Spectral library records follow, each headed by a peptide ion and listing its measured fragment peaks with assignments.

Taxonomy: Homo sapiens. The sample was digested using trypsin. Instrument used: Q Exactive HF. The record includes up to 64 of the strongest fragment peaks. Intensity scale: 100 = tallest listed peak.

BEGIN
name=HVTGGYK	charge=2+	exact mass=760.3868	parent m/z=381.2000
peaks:
{101.071, 2%},
{101.108, 2%} = immonium K,
{102.055, 6%},
{110.072, 92%} = immonium H,
{112.087, 5%},
{113.071, 2%},
{116.071, 2%},
{118.086, 2%},
{120.081, 3%},
{129.102, 100%} = y1-H2O,
{130.086, 43%} = y1-NH3,
{136.076, 31%} = immonium Y,
{138.066, 2%},
{141.066, 6%} = TG-H2O internal,
{143.118, 8%},
{147.113, 40%} = y1,
{158.093, 3%},
{159.076, 9%} = TG internal,
{164.118, 8%},
{166.062, 3%},
{171.113, 6%},
{175.119, 25%},
{187.071, 3%},
{192.113, 2%},
{201.124, 2%} = VT internal,
{209.105, 4%},
{209.140, 58%} = a2,
{216.097, 7%} = TGG internal,
{237.135, 35%} = b2,
{240.134, 6%} = VTG-H2O internal,
{258.146, 3%} = VTG internal,
{272.170, 2%},
{276.145, 5%},
{292.165, 2%} = y2-H2O,
{303.211, 2%},
{310.177, 11%} = y2,
{315.166, 2%} = VTGG internal,
{316.147, 3%},
{316.691, 2%},
{336.704, 9%},
{351.167, 8%},
{355.172, 3%},
{367.197, 3%} = y3,
{372.207, 10%},
{372.700, 2%},
{374.252, 2%},
{379.160, 3%} = TGGY internal,
{389.251, 6%},
{390.248, 5%},
{424.222, 11%} = y4,
{434.212, 2%} = b5-H2O,
{452.225, 14%} = b5,
{461.283, 5%},
{478.222, 3%},
{504.280, 13%},
{516.223, 2%},
{525.266, 28%} = y5,
{561.304, 2%},
{569.275, 2%},
{574.325, 9%},
{587.289, 7%},
{592.323, 6%},
{615.290, 3%} = b6,
{624.336, 18%} = y6
END
ID confidence: very strong, 99%

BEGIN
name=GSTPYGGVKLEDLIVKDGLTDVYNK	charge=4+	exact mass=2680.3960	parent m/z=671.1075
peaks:
{127.051, 3%} = b2-H2O,
{129.102, 100%} = y1-H2O,
{130.087, 4%} = y1-NH3,
{136.076, 42%} = immonium Y,
{147.113, 15%} = y1,
{153.102, 6%},
{171.113, 5%} = GL internal,
{181.097, 4%},
{182.093, 6%},
{226.119, 15%},
{228.098, 28%} = b3-H2O,
{228.171, 13%} = VK internal,
{233.129, 37%} = PY-CO internal,
{244.129, 14%} = y2-NH3,
{261.124, 11%} = PY internal,
{261.156, 26%} = y2,
{306.029, 6%},
{344.160, 15%},
{358.160, 5%} = LED internal,
{375.167, 9%} = PYGG internal,
{390.726, 3%},
{424.220, 29%} = y3,
{446.240, 4%} = y8-H2O²⁺,
{471.243, 5%} = LEDL internal,
{474.233, 4%} = PYGGV internal,
{480.242, 4%},
{523.289, 20%} = y4,
{536.785, 6%},
{576.799, 23%} = y10²⁺,
{609.828, 12%} = y22⁴⁺,
{610.082, 10%} = y22⁴⁺+i,
{626.331, 15%} = y11²⁺,
{630.312, 5%},
{630.591, 4%},
{630.843, 11%},
{634.851, 3%},
{638.314, 11%} = y5,
{683.379, 5%},
{715.417, 4%},
{726.061, 21%} = y20³⁺,
{729.375, 6%},
{739.358, 21%} = y6,
{764.424, 4%},
{780.419, 6%} = y21³⁺,
{780.758, 15%} = y21³⁺+i,
{796.925, 10%} = y14²⁺,
{812.451, 5%},
{812.771, 5%} = y22³⁺,
{813.107, 13%} = y22³⁺+i,
{861.440, 3%} = y15²⁺,
{909.465, 24%} = y8,
{917.998, 9%} = y16²⁺,
{925.523, 5%},
{957.520, 11%},
{958.006, 5%},
{959.480, 5%},
{975.518, 6%},
{982.027, 5%} = y17²⁺,
{1024.489, 28%} = y9,
{1072.565, 11%},
{1088.587, 14%} = y20²⁺,
{1152.597, 18%} = y10,
{1185.649, 10%},
{1251.658, 6%} = y11
END
ID confidence: very strong, 99%

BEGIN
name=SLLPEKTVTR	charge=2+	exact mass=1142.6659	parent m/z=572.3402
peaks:
{101.071, 4%},
{110.072, 12%},
{125.837, 3%},
{129.067, 3%},
{129.103, 26%},
{130.087, 5%},
{147.113, 13%},
{168.139, 3%},
{171.113, 19%},
{173.129, 49%} = a2,
{175.119, 18%} = y1,
{197.128, 3%},
{199.108, 3%} = PE-CO internal,
{201.123, 57%} = b2,
{209.283, 4%},
{210.086, 3%},
{227.103, 11%} = PE internal,
{258.107, 4%},
{306.022, 6%},
{371.190, 4%},
{374.238, 4%},
{403.244, 3%},
{406.735, 4%} = y7-H2O²⁺,
{415.600, 3%},
{415.740, 62%} = y7²⁺,
{472.283, 20%} = y8²⁺,
{476.282, 15%} = y4,
{511.298, 5%},
{604.379, 22%} = y5,
{674.356, 12%},
{733.418, 15%} = y6,
{773.415, 5%},
{812.451, 4%},
{830.474, 100%} = y7,
{943.550, 12%} = y8,
{1030.519, 14%}
END
ID confidence: very strong, 99%